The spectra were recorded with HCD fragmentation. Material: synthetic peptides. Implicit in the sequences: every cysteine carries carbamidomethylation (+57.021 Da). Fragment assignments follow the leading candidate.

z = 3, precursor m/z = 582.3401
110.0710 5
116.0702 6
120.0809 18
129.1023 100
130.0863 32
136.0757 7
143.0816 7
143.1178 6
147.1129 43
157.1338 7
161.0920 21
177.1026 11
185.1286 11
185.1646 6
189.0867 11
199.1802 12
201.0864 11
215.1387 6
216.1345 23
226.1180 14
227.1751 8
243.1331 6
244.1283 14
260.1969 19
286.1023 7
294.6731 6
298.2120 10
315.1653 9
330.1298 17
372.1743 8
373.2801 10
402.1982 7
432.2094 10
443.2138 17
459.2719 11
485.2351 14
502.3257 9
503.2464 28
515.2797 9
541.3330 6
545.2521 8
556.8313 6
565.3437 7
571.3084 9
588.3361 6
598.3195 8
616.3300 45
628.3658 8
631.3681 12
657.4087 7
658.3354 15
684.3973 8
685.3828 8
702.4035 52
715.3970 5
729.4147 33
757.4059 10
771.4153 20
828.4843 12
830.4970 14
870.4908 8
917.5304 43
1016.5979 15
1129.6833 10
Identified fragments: 147.1129 y1, 260.1969 y2, 373.2801 y3, 502.3257 y4, 631.3681 y5, 702.4035 y6, 830.4970 y7, 917.5304 y8, 459.2719 y8(2+), 1016.5979 y9, 1129.6833 y10, 565.3437 y10(2+), 657.4087 y12(2+), 189.0867 b2, 432.2094 b4, 503.2464 b5, 616.3300 b6, 729.4147 b7, 828.4843 b8, 129.1023 y1-H2O, 130.0863 y1-NH3, 684.3973 y6-H2O, 685.3828 y6-NH3, 556.8313 y10-NH3(2+), 286.1023 b3-H2O, 485.2351 b5-H2O, 598.3195 b6-H2O, 161.0920 a2, 588.3361 a6, 157.1338 AI-CO internal, 185.1286 AI internal, 199.1802 IL-CO internal, 201.0864 AE internal, 215.1387 EL-CO internal, 216.1345 SK internal, 227.1751 IL internal, 243.1331 EL internal, 244.1283 DK internal, 298.2120 AIL internal, 315.1653 DKA internal, 330.1298 AEE internal, 372.1743 EEL internal, 402.1982 SDKA internal, 443.2138 AEEL internal
Leading candidate: TSDKAILVSKAEELLK
ID confidence: 0.99
Other contenders: none
Chemical formula: C77H137N19O26
Mass error: +0.1 ppm
Share of listed intensity explained: 81%
Bond coverage: 13 of 15
Neutral mass: 1743.998 Da
Residues the ladder does not order: T1-S2, D3-K4